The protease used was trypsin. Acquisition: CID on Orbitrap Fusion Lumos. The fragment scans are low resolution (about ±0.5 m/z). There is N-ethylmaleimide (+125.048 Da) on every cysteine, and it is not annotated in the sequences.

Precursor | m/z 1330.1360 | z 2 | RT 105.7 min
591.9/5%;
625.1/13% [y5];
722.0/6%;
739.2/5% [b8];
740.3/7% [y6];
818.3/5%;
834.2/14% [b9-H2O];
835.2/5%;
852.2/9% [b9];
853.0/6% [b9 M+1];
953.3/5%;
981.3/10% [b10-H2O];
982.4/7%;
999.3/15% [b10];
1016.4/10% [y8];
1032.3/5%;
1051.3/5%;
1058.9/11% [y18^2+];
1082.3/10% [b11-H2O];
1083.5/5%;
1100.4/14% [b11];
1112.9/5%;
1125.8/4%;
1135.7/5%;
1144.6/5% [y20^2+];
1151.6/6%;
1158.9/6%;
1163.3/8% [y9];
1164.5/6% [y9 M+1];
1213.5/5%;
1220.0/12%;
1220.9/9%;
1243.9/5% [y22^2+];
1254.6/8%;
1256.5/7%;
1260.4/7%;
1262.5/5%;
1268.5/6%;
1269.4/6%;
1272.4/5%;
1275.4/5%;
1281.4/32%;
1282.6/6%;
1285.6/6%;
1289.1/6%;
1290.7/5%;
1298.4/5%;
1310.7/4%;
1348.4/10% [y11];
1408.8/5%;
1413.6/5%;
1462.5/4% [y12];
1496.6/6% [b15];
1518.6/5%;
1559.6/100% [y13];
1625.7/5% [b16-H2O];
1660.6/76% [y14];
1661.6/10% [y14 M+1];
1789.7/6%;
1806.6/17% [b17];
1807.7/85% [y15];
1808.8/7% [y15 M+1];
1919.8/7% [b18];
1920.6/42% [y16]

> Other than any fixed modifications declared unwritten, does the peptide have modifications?
No, none to report.

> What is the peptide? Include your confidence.
ATAQGNPVIFTPNGQFYLDYAEDK
Estimated confidence: secure